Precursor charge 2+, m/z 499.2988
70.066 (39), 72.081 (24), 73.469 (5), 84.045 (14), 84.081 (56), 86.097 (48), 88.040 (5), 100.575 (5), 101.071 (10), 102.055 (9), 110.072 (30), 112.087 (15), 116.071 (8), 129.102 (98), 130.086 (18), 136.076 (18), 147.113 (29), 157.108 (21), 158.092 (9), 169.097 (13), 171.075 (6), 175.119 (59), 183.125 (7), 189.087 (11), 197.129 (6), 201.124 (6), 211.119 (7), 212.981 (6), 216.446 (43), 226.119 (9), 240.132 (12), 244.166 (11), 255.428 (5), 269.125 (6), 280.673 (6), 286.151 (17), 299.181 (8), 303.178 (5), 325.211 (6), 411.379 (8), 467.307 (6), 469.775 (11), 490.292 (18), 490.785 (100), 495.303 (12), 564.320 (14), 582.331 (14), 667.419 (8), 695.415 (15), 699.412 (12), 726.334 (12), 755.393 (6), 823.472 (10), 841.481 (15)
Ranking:
1. RAAPVSLQR - very strong
Elemental formula: C42H76N16O12
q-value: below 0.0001
Species: Mus musculus
Identified fragments:
175.119 y1 +R
303.178 y2 +Q
699.412 y6
841.481 y8 +AA
299.181 b3 +RAA
495.303 b5 +PV
582.331 b6 +S
695.415 b7 +L
823.472 b8 +Q
157.108 y1-H2O
158.092 y1-NH3
286.151 y2-NH3
211.119 b2-NH3
564.320 b6-H2O
467.307 a5
667.419 a7
490.292 parent-H2O^2
490.785 parent-NH3^2
169.097 int(AP)
197.129 int(PV)
201.124 int(SL)
240.132 int(AAP)
70.066 immonium P
72.081 immonium V
84.045 immonium Q-NH3
86.097 immonium L/I
101.071 immonium Q
112.087 immonium R-NH3

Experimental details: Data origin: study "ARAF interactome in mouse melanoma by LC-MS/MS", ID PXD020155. Organism(s): Mus musculus. Experimental condition: strain: NRAS-mutated mouse melanoma cells; material: cultured melanoma cells; medium: HAM F-12 with 10% fetal bovine serum; extract: anti-ARAF immunoprecipitation, on-bead tryptic digest. Proteolysis was carried out with trypsin. Instrument = Q Exactive HF-X; fragmentation = HCD.